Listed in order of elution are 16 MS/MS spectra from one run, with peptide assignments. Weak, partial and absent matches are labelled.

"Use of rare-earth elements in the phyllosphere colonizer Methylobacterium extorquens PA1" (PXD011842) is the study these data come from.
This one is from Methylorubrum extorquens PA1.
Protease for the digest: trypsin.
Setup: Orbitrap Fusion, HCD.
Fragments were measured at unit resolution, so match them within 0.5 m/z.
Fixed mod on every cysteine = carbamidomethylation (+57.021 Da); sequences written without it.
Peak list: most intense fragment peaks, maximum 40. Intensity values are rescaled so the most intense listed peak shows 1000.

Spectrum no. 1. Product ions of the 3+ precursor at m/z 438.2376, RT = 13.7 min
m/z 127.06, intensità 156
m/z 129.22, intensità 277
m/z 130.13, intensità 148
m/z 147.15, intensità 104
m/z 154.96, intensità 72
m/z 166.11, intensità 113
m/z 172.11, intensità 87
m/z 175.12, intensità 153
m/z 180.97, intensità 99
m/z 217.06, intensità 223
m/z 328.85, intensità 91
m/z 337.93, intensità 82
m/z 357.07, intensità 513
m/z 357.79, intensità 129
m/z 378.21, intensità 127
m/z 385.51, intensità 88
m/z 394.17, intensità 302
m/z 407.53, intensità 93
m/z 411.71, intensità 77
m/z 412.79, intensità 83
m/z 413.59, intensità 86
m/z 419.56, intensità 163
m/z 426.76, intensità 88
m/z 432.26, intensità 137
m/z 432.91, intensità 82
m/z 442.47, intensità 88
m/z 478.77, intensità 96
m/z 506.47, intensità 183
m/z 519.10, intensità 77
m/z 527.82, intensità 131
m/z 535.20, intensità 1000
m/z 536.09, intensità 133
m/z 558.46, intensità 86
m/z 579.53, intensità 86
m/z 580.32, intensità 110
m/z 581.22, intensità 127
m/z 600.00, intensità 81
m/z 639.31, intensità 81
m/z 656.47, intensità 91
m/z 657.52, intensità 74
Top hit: DEGGAKVPVERR
Estimated confidence: high
Other candidates: none in contention
Monoisotopic mass: 1311.6895 Da
Precursor mass error: +1.1 ppm
Share of listed intensity explained: 39%
From protein: Protein translocase subunit SecD (secD, A0A1S1P3C0)
Residues the ladder does not order: D1-E2, G4-A5, K6-V7, P8-R11
Peak assignments: 535.20: y10^2, 357.07: y10^3, 217.06: a2, 506.47: y9^2, 175.12: y1, 656.47: y5, 442.47: y7^2, 639.31: y5-NH3 or b7-H2O

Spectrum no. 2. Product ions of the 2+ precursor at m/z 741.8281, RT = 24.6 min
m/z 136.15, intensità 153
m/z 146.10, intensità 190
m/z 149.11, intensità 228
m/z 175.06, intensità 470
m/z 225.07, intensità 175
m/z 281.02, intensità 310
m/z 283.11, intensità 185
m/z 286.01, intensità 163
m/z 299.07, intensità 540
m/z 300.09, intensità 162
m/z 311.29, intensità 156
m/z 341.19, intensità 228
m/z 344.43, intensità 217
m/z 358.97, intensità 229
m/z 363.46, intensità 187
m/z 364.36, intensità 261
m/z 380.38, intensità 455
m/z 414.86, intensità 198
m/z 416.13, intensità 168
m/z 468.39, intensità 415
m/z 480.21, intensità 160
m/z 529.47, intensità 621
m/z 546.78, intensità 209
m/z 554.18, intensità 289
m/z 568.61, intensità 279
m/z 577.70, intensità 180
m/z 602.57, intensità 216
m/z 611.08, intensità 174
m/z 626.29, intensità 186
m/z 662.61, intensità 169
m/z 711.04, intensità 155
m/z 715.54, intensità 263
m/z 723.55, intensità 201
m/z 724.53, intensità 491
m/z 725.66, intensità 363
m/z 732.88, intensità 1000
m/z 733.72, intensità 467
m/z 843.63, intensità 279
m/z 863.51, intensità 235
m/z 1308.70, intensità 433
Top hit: not identified

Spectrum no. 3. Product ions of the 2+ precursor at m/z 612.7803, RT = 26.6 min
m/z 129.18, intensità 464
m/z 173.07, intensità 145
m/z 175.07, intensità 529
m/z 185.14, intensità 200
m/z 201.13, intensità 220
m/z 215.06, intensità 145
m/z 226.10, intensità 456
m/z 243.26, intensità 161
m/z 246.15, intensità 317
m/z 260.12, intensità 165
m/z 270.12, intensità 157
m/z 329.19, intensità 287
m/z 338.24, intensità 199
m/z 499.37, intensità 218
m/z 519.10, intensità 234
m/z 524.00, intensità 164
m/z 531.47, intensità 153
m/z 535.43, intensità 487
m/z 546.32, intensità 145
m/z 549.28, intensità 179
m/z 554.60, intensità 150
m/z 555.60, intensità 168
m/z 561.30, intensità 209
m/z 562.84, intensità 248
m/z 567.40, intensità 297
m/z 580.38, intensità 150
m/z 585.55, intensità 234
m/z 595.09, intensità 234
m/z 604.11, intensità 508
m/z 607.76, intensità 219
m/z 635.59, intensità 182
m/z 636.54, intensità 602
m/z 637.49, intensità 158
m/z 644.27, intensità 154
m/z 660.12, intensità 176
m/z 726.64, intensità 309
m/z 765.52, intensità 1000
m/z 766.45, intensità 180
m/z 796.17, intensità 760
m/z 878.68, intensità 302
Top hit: GDSSLETCTVR
Estimated confidence: high
Other candidates: none in contention
Monoisotopic mass: 1223.5452 Da
Precursor mass error: +0.7 ppm
Share of listed intensity explained: 39%
Residues the ladder does not order: G1-D2, C8-V10
Peak assignments: 765.52: y6, 636.54: y5, 175.07: y1, 604.11: prec-H2O^2, 535.43: y4, 878.68: y7, 329.19: b4-H2O, 766.45: y6+i, 260.12: b3, 637.49: y5+i, 173.07: b2

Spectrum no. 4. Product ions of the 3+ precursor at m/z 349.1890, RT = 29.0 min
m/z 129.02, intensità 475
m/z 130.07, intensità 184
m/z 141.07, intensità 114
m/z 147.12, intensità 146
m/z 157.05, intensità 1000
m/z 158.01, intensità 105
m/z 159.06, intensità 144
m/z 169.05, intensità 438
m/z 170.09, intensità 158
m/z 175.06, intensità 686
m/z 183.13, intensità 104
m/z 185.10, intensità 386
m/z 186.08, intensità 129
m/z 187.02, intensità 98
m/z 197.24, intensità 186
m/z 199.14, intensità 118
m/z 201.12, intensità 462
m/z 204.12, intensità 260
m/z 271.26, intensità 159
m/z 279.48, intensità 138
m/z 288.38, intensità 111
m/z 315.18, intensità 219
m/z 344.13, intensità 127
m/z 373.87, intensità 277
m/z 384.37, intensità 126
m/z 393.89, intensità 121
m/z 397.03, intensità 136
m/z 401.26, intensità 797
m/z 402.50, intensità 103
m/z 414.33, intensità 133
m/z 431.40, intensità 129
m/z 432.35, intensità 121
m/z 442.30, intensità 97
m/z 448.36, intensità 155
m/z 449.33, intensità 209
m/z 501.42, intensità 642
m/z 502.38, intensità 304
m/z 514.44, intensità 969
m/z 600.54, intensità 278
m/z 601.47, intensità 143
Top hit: DLKGLADEGK
Estimated confidence: medium
Other candidates: none in contention
Peak assignments: 129.02: y1-H2O, 201.12: a2, 204.12: y2, 315.18: y3-H2O, 448.36: y4, 147.12: y1, 414.33: b4

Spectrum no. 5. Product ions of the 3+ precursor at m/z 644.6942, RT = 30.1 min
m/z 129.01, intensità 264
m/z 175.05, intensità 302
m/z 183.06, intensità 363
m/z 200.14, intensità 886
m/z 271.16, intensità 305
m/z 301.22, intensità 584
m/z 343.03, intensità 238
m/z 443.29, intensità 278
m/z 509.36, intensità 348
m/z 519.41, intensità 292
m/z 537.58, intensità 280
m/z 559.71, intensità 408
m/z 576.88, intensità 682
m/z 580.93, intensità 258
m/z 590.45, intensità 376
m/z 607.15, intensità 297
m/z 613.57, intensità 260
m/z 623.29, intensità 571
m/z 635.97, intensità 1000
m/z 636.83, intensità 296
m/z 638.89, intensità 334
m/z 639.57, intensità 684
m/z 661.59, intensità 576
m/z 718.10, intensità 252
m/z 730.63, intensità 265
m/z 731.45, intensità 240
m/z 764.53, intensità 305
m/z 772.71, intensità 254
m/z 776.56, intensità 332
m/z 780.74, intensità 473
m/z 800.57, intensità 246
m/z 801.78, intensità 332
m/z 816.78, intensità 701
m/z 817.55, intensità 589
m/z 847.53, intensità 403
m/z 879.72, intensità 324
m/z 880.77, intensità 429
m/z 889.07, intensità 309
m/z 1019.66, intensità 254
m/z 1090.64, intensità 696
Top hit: SGRPVIAVPPGHTGFAGRR
Estimated confidence: fairly high
Other candidates: none in contention
Monoisotopic mass: 1931.0602 Da
Precursor mass error: +0.3 ppm
Share of listed intensity explained: 27%
Residues the ladder does not order: S1-R3, P4-V8, P9-H12, T13-G14, F15-A16
Peak assignments: 816.78: y16^2, 576.88: y11^2, 301.22: b3, 638.89: prec-H2O^3, 801.78: b17^2, 879.72: b18^2, 764.53: y7, 175.05: y1, 519.41: y10-H2O^2, 443.29: b14^3, 772.71: b16^2

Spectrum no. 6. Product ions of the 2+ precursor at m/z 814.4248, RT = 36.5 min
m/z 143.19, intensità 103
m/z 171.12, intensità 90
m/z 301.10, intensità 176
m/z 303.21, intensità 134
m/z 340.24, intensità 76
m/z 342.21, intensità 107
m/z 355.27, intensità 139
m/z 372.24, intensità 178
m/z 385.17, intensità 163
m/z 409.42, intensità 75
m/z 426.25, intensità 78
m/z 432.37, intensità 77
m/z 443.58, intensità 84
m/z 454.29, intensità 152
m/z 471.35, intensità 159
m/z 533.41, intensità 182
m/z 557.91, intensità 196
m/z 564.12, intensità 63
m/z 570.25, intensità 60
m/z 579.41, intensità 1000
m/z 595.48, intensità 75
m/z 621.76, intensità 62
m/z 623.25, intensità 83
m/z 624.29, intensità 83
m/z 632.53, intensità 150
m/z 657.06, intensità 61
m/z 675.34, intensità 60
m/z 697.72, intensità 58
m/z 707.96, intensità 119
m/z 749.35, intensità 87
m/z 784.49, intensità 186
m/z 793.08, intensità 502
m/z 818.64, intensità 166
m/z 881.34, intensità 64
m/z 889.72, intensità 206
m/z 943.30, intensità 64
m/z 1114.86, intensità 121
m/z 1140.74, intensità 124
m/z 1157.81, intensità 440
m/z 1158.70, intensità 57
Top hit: not identified

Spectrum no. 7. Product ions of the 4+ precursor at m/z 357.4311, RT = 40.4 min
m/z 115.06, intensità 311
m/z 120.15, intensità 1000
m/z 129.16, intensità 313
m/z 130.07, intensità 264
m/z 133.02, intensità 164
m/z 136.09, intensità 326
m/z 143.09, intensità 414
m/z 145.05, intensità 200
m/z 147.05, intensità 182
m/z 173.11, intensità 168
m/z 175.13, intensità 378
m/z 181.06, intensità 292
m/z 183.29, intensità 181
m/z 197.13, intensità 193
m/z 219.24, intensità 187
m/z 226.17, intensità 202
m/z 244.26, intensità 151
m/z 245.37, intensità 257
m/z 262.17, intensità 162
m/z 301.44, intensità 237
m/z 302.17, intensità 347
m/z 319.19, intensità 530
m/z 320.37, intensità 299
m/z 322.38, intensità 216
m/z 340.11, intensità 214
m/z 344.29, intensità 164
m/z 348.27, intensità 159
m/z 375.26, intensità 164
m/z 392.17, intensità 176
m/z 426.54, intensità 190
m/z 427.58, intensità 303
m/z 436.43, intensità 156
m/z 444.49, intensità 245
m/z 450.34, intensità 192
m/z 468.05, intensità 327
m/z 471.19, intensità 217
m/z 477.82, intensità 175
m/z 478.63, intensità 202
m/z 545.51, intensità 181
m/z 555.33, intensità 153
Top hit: not identified

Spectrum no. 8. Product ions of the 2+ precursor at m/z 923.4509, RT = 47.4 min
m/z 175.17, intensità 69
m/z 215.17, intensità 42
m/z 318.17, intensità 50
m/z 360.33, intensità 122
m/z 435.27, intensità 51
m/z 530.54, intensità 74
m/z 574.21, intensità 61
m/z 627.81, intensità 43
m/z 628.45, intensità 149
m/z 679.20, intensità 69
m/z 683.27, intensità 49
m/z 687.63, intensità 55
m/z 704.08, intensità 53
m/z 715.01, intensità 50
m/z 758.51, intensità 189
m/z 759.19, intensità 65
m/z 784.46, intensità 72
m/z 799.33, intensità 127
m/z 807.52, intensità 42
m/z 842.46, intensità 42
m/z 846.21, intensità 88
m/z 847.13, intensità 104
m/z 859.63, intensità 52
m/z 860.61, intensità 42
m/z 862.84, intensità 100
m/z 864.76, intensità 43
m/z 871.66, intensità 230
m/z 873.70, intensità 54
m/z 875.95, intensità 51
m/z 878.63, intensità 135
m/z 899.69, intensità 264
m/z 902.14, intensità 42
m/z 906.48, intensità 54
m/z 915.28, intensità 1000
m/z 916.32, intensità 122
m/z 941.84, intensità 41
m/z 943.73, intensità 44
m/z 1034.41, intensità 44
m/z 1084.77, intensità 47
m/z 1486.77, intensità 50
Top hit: none found

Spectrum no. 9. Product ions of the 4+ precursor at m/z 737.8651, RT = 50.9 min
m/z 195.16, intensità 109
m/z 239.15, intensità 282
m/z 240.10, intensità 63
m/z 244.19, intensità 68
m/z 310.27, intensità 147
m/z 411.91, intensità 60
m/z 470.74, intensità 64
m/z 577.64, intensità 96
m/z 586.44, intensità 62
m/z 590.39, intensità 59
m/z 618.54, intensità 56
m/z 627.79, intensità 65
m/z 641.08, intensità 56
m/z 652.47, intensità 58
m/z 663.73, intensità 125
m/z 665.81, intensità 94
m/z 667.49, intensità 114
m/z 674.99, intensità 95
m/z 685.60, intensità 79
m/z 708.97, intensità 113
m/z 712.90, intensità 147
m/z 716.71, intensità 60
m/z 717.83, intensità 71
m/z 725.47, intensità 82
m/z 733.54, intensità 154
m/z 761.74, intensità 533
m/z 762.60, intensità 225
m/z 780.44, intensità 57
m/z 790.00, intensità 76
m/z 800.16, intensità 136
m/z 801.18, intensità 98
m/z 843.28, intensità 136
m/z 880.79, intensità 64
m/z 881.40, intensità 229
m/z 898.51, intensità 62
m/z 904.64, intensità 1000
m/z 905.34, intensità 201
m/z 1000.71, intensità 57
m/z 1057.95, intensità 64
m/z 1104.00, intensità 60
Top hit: THAIEDYRNFGIMAHIDAGKTTTTER
Estimated confidence: low
Other candidates: none in contention
Peak assignments: 761.74: y20^3, 239.15: b2, 733.54: prec-H2O^4, 310.27: b3, 800.16: y21^3, 667.49: b6, 665.81: y12^2, 880.79: y23^3, 590.39: y5-NH3

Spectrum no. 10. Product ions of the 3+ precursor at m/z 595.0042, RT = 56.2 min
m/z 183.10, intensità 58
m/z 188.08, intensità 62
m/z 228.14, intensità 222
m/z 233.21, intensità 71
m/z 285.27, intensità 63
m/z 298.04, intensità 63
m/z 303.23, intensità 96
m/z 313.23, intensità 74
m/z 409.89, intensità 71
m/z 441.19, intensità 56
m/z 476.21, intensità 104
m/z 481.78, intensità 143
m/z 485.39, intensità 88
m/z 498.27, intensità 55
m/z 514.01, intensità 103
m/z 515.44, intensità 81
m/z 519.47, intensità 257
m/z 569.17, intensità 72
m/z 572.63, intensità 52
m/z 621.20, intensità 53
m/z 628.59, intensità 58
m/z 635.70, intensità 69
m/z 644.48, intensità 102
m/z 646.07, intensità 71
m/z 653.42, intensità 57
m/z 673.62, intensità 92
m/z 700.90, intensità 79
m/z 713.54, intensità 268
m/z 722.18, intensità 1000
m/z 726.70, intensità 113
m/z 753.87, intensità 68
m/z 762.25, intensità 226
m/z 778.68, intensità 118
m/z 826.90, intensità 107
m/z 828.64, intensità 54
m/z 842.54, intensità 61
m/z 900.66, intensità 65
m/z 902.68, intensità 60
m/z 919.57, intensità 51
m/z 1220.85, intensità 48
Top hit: unassigned

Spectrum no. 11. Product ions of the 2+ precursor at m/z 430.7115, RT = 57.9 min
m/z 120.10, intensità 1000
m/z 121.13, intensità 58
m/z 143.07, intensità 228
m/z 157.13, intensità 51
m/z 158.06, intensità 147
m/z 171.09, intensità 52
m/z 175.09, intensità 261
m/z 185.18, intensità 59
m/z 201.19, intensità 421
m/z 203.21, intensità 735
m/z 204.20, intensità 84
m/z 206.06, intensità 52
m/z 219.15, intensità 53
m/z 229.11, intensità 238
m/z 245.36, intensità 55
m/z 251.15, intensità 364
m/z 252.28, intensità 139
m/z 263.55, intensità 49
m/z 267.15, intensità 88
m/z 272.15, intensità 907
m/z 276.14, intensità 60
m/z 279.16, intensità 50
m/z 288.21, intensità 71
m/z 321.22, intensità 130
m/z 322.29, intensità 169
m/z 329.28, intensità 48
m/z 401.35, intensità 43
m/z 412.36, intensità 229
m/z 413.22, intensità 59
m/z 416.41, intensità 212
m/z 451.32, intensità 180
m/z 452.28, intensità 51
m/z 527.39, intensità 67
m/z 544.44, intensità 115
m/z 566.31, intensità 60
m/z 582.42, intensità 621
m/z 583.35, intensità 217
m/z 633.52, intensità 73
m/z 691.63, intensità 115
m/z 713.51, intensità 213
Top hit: no reliable match

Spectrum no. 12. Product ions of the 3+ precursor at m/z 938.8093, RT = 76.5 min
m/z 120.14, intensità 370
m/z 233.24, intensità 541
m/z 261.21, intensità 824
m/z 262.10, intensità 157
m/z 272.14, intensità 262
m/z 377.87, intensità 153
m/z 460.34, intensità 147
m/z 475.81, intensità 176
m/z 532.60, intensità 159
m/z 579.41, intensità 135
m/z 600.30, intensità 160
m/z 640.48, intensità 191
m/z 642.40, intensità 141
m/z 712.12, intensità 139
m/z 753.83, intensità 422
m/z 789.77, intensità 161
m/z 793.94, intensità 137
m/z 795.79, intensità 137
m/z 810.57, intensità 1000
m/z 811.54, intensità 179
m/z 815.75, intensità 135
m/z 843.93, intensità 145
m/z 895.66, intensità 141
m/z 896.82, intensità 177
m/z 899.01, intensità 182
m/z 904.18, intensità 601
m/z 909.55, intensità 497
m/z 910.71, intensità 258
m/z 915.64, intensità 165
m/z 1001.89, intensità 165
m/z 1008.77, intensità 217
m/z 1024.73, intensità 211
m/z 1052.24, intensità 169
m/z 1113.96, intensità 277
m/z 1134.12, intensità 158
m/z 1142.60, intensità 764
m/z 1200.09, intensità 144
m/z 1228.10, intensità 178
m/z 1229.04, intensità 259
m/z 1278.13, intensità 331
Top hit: FLVGDPTNQNKTTGDFAVVGLNTSYR
Estimated confidence: fairly high
Other candidates: none in contention
Monoisotopic mass: 2813.3984 Da
Precursor mass error: +2.7 ppm
Share of listed intensity explained: 54%
Residues the ladder does not order: F1-L2, G4-D5, P6-A17, N22-R26
Peak assignments: 810.57: y7, 261.21: b2, 904.18: b17^2, 233.24: a2, 909.55: y8, 753.83: y6, 120.14: immonium F, 1278.13: y24^2, 910.71: y8+i, 1008.77: y9, 640.48: y5, 811.54: y7+i, 1228.10: y23^2, 532.60: b5

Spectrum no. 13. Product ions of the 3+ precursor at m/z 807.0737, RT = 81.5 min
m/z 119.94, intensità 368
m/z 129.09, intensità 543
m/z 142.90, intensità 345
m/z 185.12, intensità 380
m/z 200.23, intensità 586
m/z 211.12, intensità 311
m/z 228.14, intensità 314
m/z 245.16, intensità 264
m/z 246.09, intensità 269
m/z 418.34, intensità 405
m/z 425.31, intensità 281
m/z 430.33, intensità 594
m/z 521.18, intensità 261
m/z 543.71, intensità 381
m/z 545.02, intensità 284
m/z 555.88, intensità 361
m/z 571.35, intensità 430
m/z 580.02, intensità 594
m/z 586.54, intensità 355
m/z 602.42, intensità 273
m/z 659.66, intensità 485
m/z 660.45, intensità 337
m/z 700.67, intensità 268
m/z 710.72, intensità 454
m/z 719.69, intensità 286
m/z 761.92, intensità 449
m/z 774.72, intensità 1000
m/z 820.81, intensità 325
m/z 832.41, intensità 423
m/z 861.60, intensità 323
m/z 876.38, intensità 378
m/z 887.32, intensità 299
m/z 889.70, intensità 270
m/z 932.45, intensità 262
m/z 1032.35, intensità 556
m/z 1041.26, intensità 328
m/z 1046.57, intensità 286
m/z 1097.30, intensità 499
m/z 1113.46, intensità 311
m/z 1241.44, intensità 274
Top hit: NLLKQLGFEDVDDASDGTAALAR
Estimated confidence: fairly high
Other candidates: none in contention
Monoisotopic mass: 2418.2027 Da
Precursor mass error: -1.4 ppm
Share of listed intensity explained: 33%
From protein: Response regulator (BK022_06525, A0A1S1P7M1)
Residues the ladder does not order: N1-L6, G7-D10, V11-D13, T18-A19, A20-L21, A22-R23
Peak assignments: 774.72: y8, 580.02: b10^2, 430.33: y4, 200.23: a2, 659.66: y7, 710.72: b6, 861.60: y9, 228.14: b2 or y2-H2O, 602.42: y6, 246.09: y2, 932.45: y10

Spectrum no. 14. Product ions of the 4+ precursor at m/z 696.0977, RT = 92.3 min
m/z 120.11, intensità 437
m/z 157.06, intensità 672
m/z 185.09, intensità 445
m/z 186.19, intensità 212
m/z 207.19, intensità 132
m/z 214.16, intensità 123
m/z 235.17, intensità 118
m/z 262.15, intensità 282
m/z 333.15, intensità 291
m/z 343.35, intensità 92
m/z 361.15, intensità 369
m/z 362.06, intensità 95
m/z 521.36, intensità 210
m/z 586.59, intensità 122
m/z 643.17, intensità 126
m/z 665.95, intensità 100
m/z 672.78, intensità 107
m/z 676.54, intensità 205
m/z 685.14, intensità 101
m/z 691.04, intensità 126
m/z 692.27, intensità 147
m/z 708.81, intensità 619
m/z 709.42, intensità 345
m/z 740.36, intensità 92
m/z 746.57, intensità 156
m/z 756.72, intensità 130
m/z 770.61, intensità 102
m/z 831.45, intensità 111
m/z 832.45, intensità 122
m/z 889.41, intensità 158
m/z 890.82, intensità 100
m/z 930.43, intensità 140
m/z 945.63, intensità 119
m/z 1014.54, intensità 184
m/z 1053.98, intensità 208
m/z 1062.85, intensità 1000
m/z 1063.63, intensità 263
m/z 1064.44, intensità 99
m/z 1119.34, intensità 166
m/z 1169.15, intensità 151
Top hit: IAFNVIPHIDVFMEDGYTKEEWK
Estimated confidence: medium
Other candidates: none in contention
Peak assignments: 1062.85: y17^2, 157.06: a2, 185.09: b2, 120.11: immonium F, 333.15: y2, 676.54: y16^3, 1119.34: y18^2, 746.57: y18^3, 945.63: y15^2, 831.45: y13^2, 740.36: b13-H2O^2 or y18-H2O^3

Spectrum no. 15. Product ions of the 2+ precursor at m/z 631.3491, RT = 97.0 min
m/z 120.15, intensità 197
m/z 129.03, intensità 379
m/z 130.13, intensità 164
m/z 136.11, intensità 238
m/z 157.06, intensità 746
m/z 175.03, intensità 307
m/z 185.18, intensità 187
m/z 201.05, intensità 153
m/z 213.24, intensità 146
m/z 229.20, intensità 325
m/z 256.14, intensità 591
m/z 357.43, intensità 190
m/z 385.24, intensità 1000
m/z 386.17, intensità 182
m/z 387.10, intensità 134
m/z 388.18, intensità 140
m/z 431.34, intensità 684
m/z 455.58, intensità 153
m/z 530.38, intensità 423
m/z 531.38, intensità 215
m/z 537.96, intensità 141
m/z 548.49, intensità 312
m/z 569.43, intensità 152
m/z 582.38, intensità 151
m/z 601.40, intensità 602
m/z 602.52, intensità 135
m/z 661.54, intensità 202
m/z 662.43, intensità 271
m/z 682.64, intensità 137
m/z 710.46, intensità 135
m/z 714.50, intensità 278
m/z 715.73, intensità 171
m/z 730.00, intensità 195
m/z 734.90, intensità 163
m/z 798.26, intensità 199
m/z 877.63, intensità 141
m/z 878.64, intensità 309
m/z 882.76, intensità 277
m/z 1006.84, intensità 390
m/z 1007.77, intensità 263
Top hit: none found

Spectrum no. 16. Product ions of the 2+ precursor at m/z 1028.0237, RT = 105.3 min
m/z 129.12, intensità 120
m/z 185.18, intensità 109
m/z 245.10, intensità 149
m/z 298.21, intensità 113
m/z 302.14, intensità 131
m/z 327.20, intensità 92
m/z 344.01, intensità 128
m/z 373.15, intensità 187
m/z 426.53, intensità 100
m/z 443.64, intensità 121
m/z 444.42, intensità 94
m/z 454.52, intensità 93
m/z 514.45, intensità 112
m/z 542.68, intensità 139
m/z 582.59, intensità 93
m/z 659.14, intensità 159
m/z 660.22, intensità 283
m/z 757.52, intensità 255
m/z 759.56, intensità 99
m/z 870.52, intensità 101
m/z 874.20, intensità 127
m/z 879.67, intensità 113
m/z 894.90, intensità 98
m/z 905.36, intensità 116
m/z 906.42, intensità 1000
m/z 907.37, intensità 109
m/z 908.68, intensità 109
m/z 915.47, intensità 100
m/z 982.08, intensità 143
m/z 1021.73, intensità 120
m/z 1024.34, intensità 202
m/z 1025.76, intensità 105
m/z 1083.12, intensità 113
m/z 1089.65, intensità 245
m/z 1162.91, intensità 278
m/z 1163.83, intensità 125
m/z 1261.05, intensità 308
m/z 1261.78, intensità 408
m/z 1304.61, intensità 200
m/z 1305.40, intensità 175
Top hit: LLAPFPEALDGGDVPAWMR
Estimated confidence: low
Other candidates: none in contention
Peak assignments: 906.42: y17-H2O^2, 660.22: y5, 757.52: y14^2, 874.20: y7, 298.21: b3, 879.67: y16^2, 870.52: y16-H2O^2, 759.56: y6